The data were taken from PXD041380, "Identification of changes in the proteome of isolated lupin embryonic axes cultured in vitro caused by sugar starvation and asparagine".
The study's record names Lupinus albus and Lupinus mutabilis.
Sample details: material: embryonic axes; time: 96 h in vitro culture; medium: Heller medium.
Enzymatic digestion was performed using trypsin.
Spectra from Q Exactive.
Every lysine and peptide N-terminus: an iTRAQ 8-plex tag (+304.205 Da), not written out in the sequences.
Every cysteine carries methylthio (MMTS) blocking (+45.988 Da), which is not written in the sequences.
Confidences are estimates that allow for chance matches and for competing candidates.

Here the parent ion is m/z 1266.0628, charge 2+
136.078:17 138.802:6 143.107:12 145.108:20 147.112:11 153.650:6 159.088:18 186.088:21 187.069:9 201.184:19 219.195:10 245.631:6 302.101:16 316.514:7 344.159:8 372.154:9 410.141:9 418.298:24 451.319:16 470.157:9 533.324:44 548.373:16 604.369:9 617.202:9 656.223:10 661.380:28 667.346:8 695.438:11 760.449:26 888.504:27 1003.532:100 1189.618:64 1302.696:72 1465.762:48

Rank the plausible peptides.
LDQVQDWLYMDGEDANADE
Confidence: 99%
Other contenders: none found

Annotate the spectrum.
{"imm Y": 136.078, "int AN": 186.088, "int GE": 187.069, "b1": 418.298, "b2": 533.324, "y6-NH3": 617.202, "b3": 661.380, "b4": 760.449, "b5": 888.504, "b6": 1003.532, "b7": 1189.618, "b8": 1302.696, "b9": 1465.762}